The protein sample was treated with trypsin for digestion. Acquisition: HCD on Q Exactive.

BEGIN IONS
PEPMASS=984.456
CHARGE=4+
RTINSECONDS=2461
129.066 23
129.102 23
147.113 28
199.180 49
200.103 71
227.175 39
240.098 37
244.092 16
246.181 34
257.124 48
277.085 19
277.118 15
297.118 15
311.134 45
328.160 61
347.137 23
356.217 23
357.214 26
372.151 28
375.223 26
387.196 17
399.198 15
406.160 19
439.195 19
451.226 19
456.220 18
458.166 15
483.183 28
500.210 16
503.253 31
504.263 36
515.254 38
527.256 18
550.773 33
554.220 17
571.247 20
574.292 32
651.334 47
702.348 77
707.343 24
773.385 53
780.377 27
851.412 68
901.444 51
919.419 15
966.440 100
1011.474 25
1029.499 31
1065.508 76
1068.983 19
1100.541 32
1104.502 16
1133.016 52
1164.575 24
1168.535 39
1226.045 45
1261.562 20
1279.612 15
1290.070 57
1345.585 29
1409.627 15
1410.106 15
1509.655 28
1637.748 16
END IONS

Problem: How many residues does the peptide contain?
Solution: A total of 37 residues.

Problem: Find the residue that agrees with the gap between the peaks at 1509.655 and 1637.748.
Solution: The residue mass of lysine (K) is 128.095, which matches the gap of 128.093.

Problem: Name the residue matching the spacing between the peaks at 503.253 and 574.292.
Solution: Peak-to-peak difference 71.039; matches alanine (A), residue mass 71.037.

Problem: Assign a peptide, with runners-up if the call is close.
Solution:
- LLEM[Oxidation]AQAQQAQQGADAGADNAAQKDDDVVDAEFEEVK (confidence 0.99)

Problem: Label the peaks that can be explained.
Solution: 147.113 y1, 246.181 y2, 375.223 y3, 504.263 y4, 651.334 y5, 780.377 y6, 851.412 y7, 966.440 y8, 1065.508 y9, 1164.575 y10, 1279.612 y11, 1509.655 y13, 1637.748 y14, 1011.474 y18++, 1068.983 y19++, 1104.502 y20++, 1133.016 y21++, 1168.535 y22++, 1226.045 y23++, 1261.562 y24++, 1290.070 y25++, 227.175 b2, 356.217 b3, 503.253 b4, 574.292 b5, 702.348 b6, 773.385 b7, 901.444 b8, 1029.499 b9, 1100.541 b10, 129.102 y1-H2O, 357.214 y3-H2O, 1345.585 y26-NH3++, 1409.627 y27-NH3++, 199.180 a2, 129.066 GA internal, 200.103 AQ internal, 244.092 GAD internal, 257.124 QQ internal, 277.085 EM[Oxidation] internal, 277.118 EF internal, 328.160 QAQ internal, 347.137 M[Oxidation]AQ internal, 372.151 QGAD internal, 399.198 AQAQ internal, 406.160 EFE internal, 456.220 QAQQ internal